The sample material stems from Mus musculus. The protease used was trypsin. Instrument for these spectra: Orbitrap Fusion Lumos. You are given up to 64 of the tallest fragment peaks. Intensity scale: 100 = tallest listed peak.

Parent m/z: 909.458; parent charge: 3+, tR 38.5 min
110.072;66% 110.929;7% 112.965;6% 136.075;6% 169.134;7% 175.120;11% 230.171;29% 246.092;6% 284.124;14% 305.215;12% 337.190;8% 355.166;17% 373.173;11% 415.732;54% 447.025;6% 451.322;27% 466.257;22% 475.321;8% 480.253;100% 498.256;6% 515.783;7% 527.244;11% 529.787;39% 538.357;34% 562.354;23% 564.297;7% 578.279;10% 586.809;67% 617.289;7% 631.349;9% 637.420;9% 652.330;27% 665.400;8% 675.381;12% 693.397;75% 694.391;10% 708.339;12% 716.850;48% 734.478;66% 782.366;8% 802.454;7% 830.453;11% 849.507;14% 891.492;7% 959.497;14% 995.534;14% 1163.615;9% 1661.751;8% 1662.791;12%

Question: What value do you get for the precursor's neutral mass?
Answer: M = (m/z − 1.00728) × 3 = 2725.352 Da.

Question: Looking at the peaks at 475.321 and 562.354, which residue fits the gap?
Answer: The difference is 87.033, which corresponds to serine (S), residue mass 87.032.

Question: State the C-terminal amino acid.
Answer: K (lysine).

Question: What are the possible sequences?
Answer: (tmtpro)-AVSMHEVNMEMAENDPVSK(tmtpro)
Match probability: 0.99

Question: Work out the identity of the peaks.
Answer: 451.322 is y1, 538.357 is y2, 637.420 is y3, 734.478 is y4, 849.507 is y5, 1163.615 is y8, 475.321 is b2, 562.354 is b3, 693.397 is b4, 830.453 is b5, 415.732 is b5^2+, 959.497 is b6, 480.253 is b6^2+, 529.787 is b7^2+, 586.809 is b8^2+, 652.330 is b9^2+, 716.850 is b10^2+, 782.366 is b11^2+, 675.381 is b4-H2O, 708.339 is b10-NH3^2+, 665.400 is a4, 246.092 is int. NM, 110.072 is H immonium, 305.215 is whole tag

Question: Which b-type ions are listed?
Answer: b2, b3, b4, b5, b6, b7, b8, b9, b10 and b11.

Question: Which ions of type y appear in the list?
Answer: y1, y2, y3, y4, y5 and y8.

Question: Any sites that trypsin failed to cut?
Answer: No missed sites.